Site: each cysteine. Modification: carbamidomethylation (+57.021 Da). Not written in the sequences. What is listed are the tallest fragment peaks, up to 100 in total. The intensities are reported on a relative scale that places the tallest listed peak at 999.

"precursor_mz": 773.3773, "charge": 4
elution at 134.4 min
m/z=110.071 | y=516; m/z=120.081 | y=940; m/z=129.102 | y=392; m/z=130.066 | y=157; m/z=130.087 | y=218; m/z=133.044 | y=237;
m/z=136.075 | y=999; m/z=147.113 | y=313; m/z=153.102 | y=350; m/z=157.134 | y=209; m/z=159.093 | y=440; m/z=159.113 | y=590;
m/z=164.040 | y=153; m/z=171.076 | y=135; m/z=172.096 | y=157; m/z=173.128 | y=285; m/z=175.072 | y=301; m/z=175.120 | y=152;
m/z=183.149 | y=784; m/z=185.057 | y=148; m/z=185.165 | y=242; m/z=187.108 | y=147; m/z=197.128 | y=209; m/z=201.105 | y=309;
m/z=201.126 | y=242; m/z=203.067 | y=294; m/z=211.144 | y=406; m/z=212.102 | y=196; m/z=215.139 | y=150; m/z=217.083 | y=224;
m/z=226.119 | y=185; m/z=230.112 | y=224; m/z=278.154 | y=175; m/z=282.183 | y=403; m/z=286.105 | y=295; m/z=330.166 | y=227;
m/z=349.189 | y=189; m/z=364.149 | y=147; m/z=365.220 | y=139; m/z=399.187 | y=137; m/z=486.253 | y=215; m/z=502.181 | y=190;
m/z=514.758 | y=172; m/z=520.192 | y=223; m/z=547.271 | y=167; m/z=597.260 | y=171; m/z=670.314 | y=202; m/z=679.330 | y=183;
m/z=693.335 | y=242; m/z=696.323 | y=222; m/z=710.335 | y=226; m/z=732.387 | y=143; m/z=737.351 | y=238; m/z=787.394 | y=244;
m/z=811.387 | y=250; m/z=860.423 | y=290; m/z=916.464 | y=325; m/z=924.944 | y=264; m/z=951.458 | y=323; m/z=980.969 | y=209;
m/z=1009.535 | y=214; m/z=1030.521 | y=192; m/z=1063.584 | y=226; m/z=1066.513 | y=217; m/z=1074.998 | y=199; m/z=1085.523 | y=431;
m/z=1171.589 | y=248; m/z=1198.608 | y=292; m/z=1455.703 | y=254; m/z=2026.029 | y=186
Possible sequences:
  DSTSELVPIATQTYEAWLGHEYLHAMK	99%
PTMs: none
Formula: C139H208N34O44S
Theoretical neutral mass: 3089.4804 Da
Precursor error: -0.1 ppm
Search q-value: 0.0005
Taxon: Homo sapiens
Neutral mass: 3089.480 Da
Order not fixed by the main ion series: D1-S2, T3-E5, L6-I9, T11-Q12, T13-E15, A16-W17, H20-L23
Peaks accounted for: 110.071 = Imm-H; 129.102 = y1-18; 130.087 = y1-17; 136.075 = Imm-Y; 147.113 = y1; 159.093 = Imm-W; 175.072 = a2; 185.057 = b2-18; 203.067 = b2; 278.154 = y2; 282.183 = int. PIA; 286.105 = b3-18; 330.166 = int. SEL; 349.189 = y3; 364.149 = int. YEA; 486.253 = y4; 502.181 = b5-18; 514.758 = y8^2+; 520.192 = b5; 693.335 = y17^3+; 811.387 = b8-18; 924.944 = y15^2+; 1066.513 = y18-17^2+; 1074.998 = y18^2+; 1085.523 = y9; 1171.589 = y20-17^2+; 1198.608 = y10; 1455.703 = y12

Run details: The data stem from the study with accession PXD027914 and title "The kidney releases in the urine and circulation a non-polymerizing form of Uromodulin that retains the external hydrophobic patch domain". Organism of origin: Homo sapiens. The sample: material: urine; method: Orbitrap Exploris 480, FAIMS 3 compensation voltages, 180 min gradient. The protease here was trypsin. The fragments were produced by HCD.